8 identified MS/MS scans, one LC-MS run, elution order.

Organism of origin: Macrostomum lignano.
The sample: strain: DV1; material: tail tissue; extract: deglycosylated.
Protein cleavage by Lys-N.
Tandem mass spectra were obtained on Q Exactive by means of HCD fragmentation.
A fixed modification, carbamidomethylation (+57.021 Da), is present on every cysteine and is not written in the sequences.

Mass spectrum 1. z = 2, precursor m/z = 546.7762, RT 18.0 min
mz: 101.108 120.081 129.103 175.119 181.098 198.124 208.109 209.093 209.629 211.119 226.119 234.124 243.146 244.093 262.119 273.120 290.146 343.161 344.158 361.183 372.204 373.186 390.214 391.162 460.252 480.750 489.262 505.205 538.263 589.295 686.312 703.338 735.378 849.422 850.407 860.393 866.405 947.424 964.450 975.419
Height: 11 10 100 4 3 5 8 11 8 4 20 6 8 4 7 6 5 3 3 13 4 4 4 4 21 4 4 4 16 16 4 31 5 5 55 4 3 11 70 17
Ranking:
- KNFNEVARD (prob. 0.99)
Formula: C46H73N15O16
Calculated mass: 1091.5360 Da
Precursor mass error: +1.7 ppm
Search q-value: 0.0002
Precursor neutral mass: 1091.538 Da
Fragment matches: [(101.11, "a1"), (120.08, "Imm-F"), (226.12, "b2-NH3"), (234.12, "NF-CO internal"), (243.15, "b2"), (244.09, "NE internal"), (262.12, "NF internal"), (273.12, "y2-NH3"), (290.15, "y2"), (343.16, "NEV internal"), (344.16, "y3-NH3"), (361.18, "y3"), (372.20, "b3-H2O"), (373.19, "b3-NH3"), (390.21, "b3"), (391.16, "FNE internal"), (460.25, "y4"), (505.21, "NFNE internal"), (538.26, "parent-NH3 2+"), (589.30, "y5"), (686.31, "y6-NH3"), (703.34, "y6"), (850.41, "y7"), (947.42, "y8-NH3"), (964.45, "y8")]

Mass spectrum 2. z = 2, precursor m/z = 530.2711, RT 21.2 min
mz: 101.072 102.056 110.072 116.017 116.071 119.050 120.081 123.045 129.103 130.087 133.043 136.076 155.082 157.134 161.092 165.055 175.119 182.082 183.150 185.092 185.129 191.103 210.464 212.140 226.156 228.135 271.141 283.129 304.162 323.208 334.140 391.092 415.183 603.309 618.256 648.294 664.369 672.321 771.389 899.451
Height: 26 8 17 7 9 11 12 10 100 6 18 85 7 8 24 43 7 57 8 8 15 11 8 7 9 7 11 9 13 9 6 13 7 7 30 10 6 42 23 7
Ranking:
- KEVDEAVQAA (prob. 0.90)
Formula: C44H74N12O18
Calculated mass: 1058.5244 Da
Precursor mass error: +3.1 ppm
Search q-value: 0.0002
Precursor neutral mass: 1058.528 Da
Fragment matches: [(101.07, "Imm-Q"), (102.06, "Imm-E"), (161.09, "y2"), (271.14, "y3-H2O"), (672.32, "b6"), (771.39, "b7"), (899.45, "b8")]

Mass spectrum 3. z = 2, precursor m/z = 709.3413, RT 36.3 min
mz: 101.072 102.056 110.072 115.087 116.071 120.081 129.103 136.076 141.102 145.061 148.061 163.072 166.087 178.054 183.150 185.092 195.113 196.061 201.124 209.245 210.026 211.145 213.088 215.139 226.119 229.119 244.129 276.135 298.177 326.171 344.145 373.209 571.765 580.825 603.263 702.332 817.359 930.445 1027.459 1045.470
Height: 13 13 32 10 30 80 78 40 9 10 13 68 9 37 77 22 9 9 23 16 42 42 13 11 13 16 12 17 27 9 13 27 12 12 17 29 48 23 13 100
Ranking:
- KDTEEVDIDPISG (prob. 0.99)
Formula: C59H96N14O26
Calculated mass: 1416.6620 Da
Precursor mass error: +4.2 ppm
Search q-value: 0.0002
Precursor neutral mass: 1416.668 Da
Fragment matches: [(102.06, "Imm-E"), (145.06, "y2-H2O"), (163.07, "y2"), (226.12, "b2-H2O"), (244.13, "b2"), (298.18, "PIS internal"), (326.17, "IDP internal"), (344.15, "EVD internal"), (373.21, "y4"), (571.77, "b10 2+"), (603.26, "b5"), (702.33, "b6"), (817.36, "b7"), (930.45, "b8"), (1027.46, "b9-H2O"), (1045.47, "b9")]

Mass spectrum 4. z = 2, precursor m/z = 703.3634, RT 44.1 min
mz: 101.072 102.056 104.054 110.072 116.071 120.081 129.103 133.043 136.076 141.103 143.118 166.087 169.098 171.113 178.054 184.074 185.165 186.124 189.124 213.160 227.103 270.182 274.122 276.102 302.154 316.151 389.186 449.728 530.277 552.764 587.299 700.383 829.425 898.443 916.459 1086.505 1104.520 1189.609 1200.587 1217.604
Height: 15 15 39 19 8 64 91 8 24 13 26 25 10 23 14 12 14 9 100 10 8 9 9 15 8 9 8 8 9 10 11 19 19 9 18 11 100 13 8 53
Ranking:
- KCLQGLESMGLVA (prob. 0.99)
Formula: C59H104N16O19S2
Calculated mass: 1404.7105 Da
Precursor mass error: +1.2 ppm
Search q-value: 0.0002
Precursor neutral mass: 1404.712 Da
Fragment matches: [(101.07, "Imm-Q"), (102.06, "Imm-E"), (104.05, "Imm-M"), (133.04, "Imm-C(cam)"), (171.11, "y2-H2O"), (185.17, "LV-CO internal"), (189.12, "y2"), (213.16, "LV internal"), (270.18, "GLV internal"), (274.12, "CL internal"), (276.10, "SMG internal"), (302.15, "MGL internal"), (389.19, "SMGL internal"), (449.73, "b8-H2O 2+"), (530.28, "b4"), (552.76, "b10 2+"), (587.30, "b5"), (700.38, "b6"), (829.43, "b7"), (898.44, "b8-H2O"), (916.46, "b8"), (1086.51, "b10-H2O"), (1104.52, "b10"), (1189.61, "a11"), (1200.59, "b11-NH3"), (1217.60, "b11")]

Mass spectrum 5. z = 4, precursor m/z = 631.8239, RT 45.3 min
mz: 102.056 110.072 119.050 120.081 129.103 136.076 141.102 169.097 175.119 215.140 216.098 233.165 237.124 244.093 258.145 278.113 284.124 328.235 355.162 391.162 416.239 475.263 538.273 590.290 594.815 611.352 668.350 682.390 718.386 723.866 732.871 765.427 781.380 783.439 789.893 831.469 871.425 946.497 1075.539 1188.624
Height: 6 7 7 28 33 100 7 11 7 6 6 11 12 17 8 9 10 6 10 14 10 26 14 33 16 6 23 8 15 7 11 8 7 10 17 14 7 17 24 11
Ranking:
- KKAPADATYNEFIEDLKDSVNR (prob. 0.99)
Formula: C110H174N30O38
Calculated mass: 2523.2605 Da
Precursor mass error: +2.4 ppm
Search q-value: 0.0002
Precursor neutral mass: 2523.266 Da
Fragment matches: [(102.06, "Imm-E"), (120.08, "Imm-F"), (129.10, "b2 2+"), (136.08, "Imm-Y"), (141.10, "AP-CO internal"), (169.10, "AP internal"), (175.12, "y1"), (216.10, "NE-CO internal"), (244.09, "NE internal"), (278.11, "YN internal"), (284.12, "PAD internal"), (328.24, "b3"), (355.16, "APAD internal"), (391.16, "NEF internal"), (416.24, "y7 2+"), (475.26, "y4"), (538.27, "y9 2+"), (590.29, "y5"), (594.82, "y10 2+"), (611.35, "b6"), (668.35, "y11 2+"), (682.39, "b7"), (718.39, "y6"), (723.87, "y12-H2O 2+"), (732.87, "y12 2+"), (765.43, "b8-H2O"), (781.38, "b14-NH3 2+"), (783.44, "b8"), (789.89, "b14 2+"), (831.47, "y7"), (871.43, "y14 2+"), (946.50, "b9"), (1075.54, "y9"), (1188.62, "y10")]

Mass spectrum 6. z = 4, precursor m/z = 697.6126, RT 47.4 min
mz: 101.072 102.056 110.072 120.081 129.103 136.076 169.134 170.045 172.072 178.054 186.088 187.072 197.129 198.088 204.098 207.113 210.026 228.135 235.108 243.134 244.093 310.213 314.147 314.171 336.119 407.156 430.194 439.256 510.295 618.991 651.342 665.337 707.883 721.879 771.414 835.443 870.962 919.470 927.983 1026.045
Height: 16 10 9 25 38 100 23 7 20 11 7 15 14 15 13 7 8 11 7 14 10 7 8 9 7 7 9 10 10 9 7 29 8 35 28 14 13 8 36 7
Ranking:
- KDADKKGSLEEQIVQANPVLEAYGNA (prob. 0.90)
Formula: C120H195N33O43
Calculated mass: 2786.4087 Da
Precursor mass error: +4.5 ppm
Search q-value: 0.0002
Precursor neutral mass: 2786.421 Da
Fragment matches: [(101.07, "Imm-Q"), (102.06, "Imm-E"), (136.08, "Imm-Y"), (169.13, "PV-CO internal"), (172.07, "GN internal"), (186.09, "y2-H2O"), (187.07, "y2-NH3"), (197.13, "PV internal"), (204.10, "y2"), (207.11, "AY-CO internal"), (228.14, "VQ internal"), (235.11, "AY internal"), (243.13, "LE internal"), (244.09, "y3-NH3"), (310.21, "PVL internal"), (314.15, "QAN internal"), (314.17, "LEA internal"), (407.16, "y4-NH3"), (430.19, "b4"), (439.26, "PVLE internal"), (510.30, "PVLEA internal"), (618.99, "b17 3+"), (651.34, "b18 3+"), (665.34, "b12 2+"), (721.88, "b13 2+"), (771.41, "b14 2+"), (835.44, "b15 2+"), (870.96, "b16 2+"), (919.47, "b17-NH3 2+"), (927.98, "b17 2+"), (1026.05, "b19 2+")]

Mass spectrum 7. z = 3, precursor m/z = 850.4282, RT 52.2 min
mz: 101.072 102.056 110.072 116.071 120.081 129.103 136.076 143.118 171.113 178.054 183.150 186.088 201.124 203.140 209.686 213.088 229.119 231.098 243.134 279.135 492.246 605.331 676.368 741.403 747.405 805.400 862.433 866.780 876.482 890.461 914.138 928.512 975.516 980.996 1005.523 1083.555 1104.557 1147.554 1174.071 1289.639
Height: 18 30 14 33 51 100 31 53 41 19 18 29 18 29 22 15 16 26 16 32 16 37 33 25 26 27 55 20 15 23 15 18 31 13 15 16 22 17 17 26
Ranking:
- KYEALAADLEGQIDNLGRM[Oxidation]NAGLA (prob. 0.90)
Formula: C108H177N31O38S
Calculated mass: 2548.2592 Da
Precursor mass error: +1.4 ppm
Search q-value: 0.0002
Precursor neutral mass: 2548.263 Da
Fragment matches: [(101.07, "Imm-Q"), (102.06, "Imm-E"), (136.08, "Imm-Y"), (203.14, "y2"), (492.25, "b4"), (605.33, "b5"), (676.37, "b6"), (741.40, "y8-CH4SO"), (747.41, "b7"), (805.40, "y8"), (862.43, "b8"), (975.52, "b9"), (1083.56, "y11-CH4SO"), (1104.56, "b10"), (1147.55, "y11"), (1174.07, "b22 2+"), (1289.64, "b12")]

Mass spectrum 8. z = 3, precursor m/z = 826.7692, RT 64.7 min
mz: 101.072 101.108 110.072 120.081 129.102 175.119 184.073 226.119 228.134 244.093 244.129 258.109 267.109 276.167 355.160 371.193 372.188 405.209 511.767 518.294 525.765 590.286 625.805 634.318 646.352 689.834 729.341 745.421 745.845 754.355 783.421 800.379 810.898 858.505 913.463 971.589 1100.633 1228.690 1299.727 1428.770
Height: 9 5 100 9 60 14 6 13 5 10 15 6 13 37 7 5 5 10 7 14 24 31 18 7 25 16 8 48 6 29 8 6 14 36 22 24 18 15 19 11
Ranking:
- KDQLEDALHEAQELIVQLETR (prob. 0.99)
Formula: C106H176N30O38
Calculated mass: 2477.2762 Da
Precursor mass error: +3.9 ppm
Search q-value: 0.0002
Precursor neutral mass: 2477.286 Da
Fragment matches: [(101.07, "Imm-Q"), (101.11, "a1"), (110.07, "Imm-H"), (175.12, "y1"), (226.12, "b2-H2O"), (228.13, "VQ internal"), (244.09, "DQ internal"), (244.13, "b2"), (258.11, "QE internal"), (267.11, "HE internal"), (276.17, "y2"), (355.16, "b3-NH3"), (371.19, "QLE internal"), (372.19, "b3"), (405.21, "y3"), (518.29, "y4"), (525.77, "b9 2+"), (590.29, "b10 2+"), (625.81, "b11 2+"), (646.35, "y5"), (689.83, "b12 2+"), (729.34, "b6"), (745.42, "y6"), (745.85, "b13-NH3 2+"), (754.36, "b13 2+"), (783.42, "y13 2+"), (800.38, "b7"), (810.90, "b14 2+"), (858.51, "y7"), (913.46, "b8"), (971.59, "y8"), (1100.63, "y9"), (1228.69, "y10"), (1299.73, "y11"), (1428.77, "y12")]